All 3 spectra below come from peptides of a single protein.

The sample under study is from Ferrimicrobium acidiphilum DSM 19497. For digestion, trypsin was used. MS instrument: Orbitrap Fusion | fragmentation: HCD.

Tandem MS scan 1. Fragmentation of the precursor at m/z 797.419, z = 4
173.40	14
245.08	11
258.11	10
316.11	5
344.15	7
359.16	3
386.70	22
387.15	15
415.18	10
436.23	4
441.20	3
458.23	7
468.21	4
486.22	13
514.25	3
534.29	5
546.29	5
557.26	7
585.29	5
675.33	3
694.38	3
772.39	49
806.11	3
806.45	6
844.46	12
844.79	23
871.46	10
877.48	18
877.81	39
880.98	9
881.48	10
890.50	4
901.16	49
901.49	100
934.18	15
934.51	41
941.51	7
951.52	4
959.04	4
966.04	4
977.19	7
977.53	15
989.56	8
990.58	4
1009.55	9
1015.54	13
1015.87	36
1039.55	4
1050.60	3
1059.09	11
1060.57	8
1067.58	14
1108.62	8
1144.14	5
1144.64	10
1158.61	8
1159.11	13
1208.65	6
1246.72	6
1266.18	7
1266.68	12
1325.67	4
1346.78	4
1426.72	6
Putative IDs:
#1 AADEVAVDEAVVTRPPKIEEPVVPEELER - 0.99
Peak annotations:
ion	m/z
int DE	245.08
b3	258.11
int ADE	316.11
int DEV	344.15
a4	359.16
y6++	386.70
b4	387.15
int ADEV	415.18
y7++	436.23
a5	458.23
b5-H2O	468.21
b5	486.22
y9++	534.29
y4	546.29
b6	557.26
y5	675.33
int PPKIEE	694.38
y6	772.39
y21+++	806.11
y21+++ isotope	806.45
y22+++	844.46
y22+++ isotope	844.79
y7	871.46
y23+++	877.48
y23+++ isotope	877.81
y15++	880.98
y15++ isotope	881.48
y24+++	901.16
y24+++ isotope	901.49
y25+++	934.18
y25+++ isotope	934.51
y16++	959.04
y26+++	977.19
y26+++ isotope	977.53
y17++	1009.55
y27+++	1015.54
y27+++ isotope	1015.87
y18++	1059.09
y9	1067.58
y19++	1108.62
y20++	1144.14
y20++ isotope	1144.64
b22++	1158.61
b22++ isotope	1159.11
y21++	1208.65
y22++	1266.18
y22++ isotope	1266.68
y11	1325.67
b14	1426.72

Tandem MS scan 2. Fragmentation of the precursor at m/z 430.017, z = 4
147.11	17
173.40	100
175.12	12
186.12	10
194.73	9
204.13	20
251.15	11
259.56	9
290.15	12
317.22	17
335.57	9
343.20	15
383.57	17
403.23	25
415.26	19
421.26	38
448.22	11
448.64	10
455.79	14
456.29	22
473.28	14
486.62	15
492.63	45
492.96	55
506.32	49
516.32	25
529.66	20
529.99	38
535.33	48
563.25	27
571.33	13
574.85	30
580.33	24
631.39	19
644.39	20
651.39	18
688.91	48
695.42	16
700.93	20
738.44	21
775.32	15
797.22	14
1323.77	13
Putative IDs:
#1 LKVDIHTARPGIVIGK - 0.99
Peak annotations:
ion	m/z
y1	147.11
y2-H2O	186.12
y2	204.13
int IH	251.15
y3	317.22
int KVD	343.20
y11+++	383.57
y12+++	421.26
y9++	455.79
b4	456.29
y14+++	492.63
y14+++ isotope	492.96
y10++	506.32
y15+++	535.33
y11++	574.85
y12++	631.39
b12++	651.39
y13++	688.91
b13++	700.93
y14++	738.44

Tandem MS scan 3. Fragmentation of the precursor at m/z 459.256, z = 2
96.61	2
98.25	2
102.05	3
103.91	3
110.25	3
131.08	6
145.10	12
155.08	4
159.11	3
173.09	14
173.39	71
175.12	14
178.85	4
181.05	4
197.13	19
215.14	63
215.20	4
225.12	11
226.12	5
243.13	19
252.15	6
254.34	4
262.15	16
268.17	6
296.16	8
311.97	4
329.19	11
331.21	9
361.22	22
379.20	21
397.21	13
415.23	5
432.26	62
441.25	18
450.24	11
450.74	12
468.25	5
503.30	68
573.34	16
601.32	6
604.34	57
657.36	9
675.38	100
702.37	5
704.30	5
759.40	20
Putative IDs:
#1 ELATAAVSR - 0.99
Peak annotations:
ion	m/z
a1	102.05
int AT-CO	145.10
int AT-H2O	155.08
int AT	173.09
y1	175.12
a2	215.14
b2-H2O	225.12
b2	243.13
y5++	252.15
y2	262.15
b3-H2O	296.16
y7-H2O++	329.19
y3	361.22
b4-H2O	397.21
y4	432.26
p-NH3++	450.74
b5-H2O	468.25
y5	503.30
y6	604.34
y7	675.38

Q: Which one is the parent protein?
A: Small ribosomal subunit protein uS3 (rpsC, A0A0D8FWT4).

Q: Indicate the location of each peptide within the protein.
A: ELATAAVSR (45-53), LKVDIHTARPGIVIGK (63-78), AADEVAVDEAVVTRPPKIEEPVVPEELER (239-267).

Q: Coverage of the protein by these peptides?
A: In residues: 54 of 294, or 18%.